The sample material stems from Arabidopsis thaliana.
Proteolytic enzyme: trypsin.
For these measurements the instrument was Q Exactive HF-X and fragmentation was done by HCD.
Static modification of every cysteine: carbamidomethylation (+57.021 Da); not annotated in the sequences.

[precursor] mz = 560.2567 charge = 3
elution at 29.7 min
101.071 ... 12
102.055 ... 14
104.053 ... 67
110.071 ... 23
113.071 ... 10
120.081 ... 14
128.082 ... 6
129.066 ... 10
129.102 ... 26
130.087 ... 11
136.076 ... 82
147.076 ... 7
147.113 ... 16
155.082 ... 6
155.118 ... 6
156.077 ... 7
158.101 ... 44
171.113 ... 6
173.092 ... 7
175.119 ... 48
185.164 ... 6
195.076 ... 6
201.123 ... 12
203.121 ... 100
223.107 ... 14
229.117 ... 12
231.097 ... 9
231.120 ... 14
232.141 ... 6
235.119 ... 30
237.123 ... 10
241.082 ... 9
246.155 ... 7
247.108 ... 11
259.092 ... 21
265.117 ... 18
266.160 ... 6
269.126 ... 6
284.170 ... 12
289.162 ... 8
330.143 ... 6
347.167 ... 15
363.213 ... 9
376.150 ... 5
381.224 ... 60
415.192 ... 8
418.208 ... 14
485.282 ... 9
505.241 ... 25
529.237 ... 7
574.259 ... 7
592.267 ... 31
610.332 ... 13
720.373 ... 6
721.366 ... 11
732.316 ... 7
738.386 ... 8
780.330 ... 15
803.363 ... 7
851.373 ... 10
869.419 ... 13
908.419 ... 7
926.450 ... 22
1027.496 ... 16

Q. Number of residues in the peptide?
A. Length: 14 residues.

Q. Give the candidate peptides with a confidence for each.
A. MVEEYTGMQTQPHK
Assignment confidence: confident
Close rivals: none close

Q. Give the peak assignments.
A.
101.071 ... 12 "immonium Q"
102.055 ... 14 "immonium E"
104.053 ... 67 "immonium M"
110.071 ... 23 "immonium H"
113.071 ... 10 "?"
120.081 ... 14 "?"
128.082 ... 6 "?"
129.066 ... 10 "?"
129.102 ... 26 "y1-H2O"
130.087 ... 11 "y1-NH3"
136.076 ... 82 "immonium Y"
147.076 ... 7 "?"
147.113 ... 16 "y1"
155.082 ... 6 "?"
155.118 ... 6 "?"
156.077 ... 7 "?"
158.101 ... 44 "?"
171.113 ... 6 "?"
173.092 ... 7 "?"
175.119 ... 48 "?"
185.164 ... 6 "?"
195.076 ... 6 "?"
201.123 ... 12 "internal VE-CO"
203.121 ... 100 "a2"
223.107 ... 14 "?"
229.117 ... 12 "internal VE"
231.097 ... 9 "internal EE-CO"
231.120 ... 14 "b2"
232.141 ... 6 "?"
235.119 ... 30 "internal PH"
237.123 ... 10 "internal YT-CO"
241.082 ... 9 "internal EE-H2O"
246.155 ... 7 "?"
247.108 ... 11 "internal YT-H2O"
259.092 ... 21 "internal EE"
265.117 ... 18 "internal YT"
266.160 ... 6 "y2-H2O"
269.126 ... 6 "?"
284.170 ... 12 "y2"
289.162 ... 8 "?"
330.143 ... 6 "?"
347.167 ... 15 "?"
363.213 ... 9 "y3-H2O"
376.150 ... 5 "?"
381.224 ... 60 "y3"
415.192 ... 8 "?"
418.208 ... 14 "?"
485.282 ... 9 "?"
505.241 ... 25 "y9-H2O++"
529.237 ... 7 "?"
574.259 ... 7 "?"
592.267 ... 31 "?"
610.332 ... 13 "y5"
720.373 ... 6 "y6-H2O"
721.366 ... 11 "y6-NH3"
732.316 ... 7 "?"
738.386 ... 8 "y6"
780.330 ... 15 "?"
803.363 ... 7 "?"
851.373 ... 10 "?"
869.419 ... 13 "y7"
908.419 ... 7 "?"
926.450 ... 22 "y8"
1027.496 ... 16 "y9"

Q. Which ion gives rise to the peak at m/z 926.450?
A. The peak at m/z 926.450 is the ion y8, which here means the last 8 residues (GMQTQPHK), charge 1+.

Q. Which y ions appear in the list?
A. y1, y2, y3, y5, y6, y7, y8 and y9.

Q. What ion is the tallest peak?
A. m/z 203.121 is labelled a2, which refers to the first 2 residues (MV), charge 1+, minus CO.